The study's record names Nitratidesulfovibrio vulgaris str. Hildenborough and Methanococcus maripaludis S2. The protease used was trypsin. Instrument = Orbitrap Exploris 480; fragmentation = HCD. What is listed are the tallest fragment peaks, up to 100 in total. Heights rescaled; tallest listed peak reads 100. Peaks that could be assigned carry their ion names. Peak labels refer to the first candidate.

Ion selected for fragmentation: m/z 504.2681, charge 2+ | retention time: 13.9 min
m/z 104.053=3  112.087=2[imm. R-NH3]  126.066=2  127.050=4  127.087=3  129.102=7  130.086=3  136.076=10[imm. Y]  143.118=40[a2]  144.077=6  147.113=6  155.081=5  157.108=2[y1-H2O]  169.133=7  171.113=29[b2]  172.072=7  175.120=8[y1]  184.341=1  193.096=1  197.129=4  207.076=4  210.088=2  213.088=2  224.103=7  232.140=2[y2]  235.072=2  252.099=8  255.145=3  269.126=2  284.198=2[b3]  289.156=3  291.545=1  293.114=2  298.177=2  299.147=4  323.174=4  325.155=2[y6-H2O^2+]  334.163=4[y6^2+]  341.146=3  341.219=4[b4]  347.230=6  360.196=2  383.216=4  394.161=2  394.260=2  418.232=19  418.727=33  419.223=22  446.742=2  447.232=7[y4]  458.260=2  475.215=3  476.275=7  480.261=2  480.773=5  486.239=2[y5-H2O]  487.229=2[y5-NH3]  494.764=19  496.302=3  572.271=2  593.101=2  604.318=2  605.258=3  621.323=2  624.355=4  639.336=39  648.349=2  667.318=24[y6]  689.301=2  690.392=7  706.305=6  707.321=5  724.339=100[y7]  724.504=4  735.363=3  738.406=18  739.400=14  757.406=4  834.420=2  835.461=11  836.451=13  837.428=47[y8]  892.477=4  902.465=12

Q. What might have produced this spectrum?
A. AVIGYGSQGR - fairly confident

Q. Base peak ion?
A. m/z 724.339 is assigned as y7, that is, the last 7 residues (GYGSQGR), charge 1+.

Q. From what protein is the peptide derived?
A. Ketol-acid reductoisomerase (NADP(+)) (ilvC, Q6LZH4, Methanococcus maripaludis), residues 20 to 29.